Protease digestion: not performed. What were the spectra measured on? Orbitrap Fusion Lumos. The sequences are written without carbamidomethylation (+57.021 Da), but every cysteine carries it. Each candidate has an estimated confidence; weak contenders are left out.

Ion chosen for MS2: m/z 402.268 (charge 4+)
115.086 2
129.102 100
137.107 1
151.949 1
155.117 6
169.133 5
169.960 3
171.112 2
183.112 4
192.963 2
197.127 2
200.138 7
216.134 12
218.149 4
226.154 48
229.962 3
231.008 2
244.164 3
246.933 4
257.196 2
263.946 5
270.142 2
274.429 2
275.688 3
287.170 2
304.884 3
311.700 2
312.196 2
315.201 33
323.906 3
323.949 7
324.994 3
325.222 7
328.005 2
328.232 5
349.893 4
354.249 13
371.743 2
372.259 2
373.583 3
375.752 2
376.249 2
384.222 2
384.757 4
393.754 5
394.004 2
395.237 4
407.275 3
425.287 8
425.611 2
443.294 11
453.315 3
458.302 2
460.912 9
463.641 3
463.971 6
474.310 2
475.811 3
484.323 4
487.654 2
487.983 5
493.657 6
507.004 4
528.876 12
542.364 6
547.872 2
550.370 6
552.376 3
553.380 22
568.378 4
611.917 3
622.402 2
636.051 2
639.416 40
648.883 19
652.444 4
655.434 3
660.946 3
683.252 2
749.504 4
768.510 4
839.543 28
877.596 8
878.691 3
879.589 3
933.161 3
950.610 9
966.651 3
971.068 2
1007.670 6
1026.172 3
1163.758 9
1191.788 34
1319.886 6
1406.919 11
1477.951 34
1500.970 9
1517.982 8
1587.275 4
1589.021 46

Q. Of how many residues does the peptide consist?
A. The peptide is 15 residues long.

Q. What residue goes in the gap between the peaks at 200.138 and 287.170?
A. The match is serine (S): gap 87.032, residue mass 87.032.

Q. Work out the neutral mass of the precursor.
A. Taking the proton mass 1.00728 off the m/z and then multiplying by 4 gives 1605.043 Da.

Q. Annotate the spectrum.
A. y2+ +KA 218.149; y3+ +P 315.201; y4+ +K 443.294; y5+ +V 542.364; y6+ +P 639.416; y9+ +KAK 966.651; y10++ +K 547.872; y11+ +P 1191.788; y12+ +K 1319.886; y13+ +S 1406.919; y14+ +A 1477.951; b2+ +KA 200.138; b3+ +S 287.170; b7+ 768.510; b7++ 384.757; b8+ +A 839.543; b9++ +K 484.323; b11+ +PV 1163.758; b13+++ +KP 463.641; y4-H2O+ 425.287; b2-NH3+ 183.112; b3-NH3+ 270.142; b6-H2O+ 622.402; b6-NH3++ 312.196; b7-H2O++ 375.752; b9-NH3+ 950.610; b9-NH3++ 475.811; int(KPV) 325.222; int(KKA) 328.232; int(KPK) 354.249; int(ASKP) 384.222; int(KPVK) 453.315; int(PVKPK) 550.370; int(PKKAK) 553.380

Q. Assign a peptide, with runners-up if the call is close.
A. KASKPKKAKPVKPKA
Match confidence: 0.99

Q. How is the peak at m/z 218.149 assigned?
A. m/z 218.149 is labelled y2+, which refers to the last 2 residues (KA), charge 1+.

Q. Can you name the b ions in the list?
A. b2, b3, b7, b8, b9, b11 and b13.

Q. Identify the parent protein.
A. Histone H1.0 (H1-0, P07305, Homo sapiens), residues 169 to 183.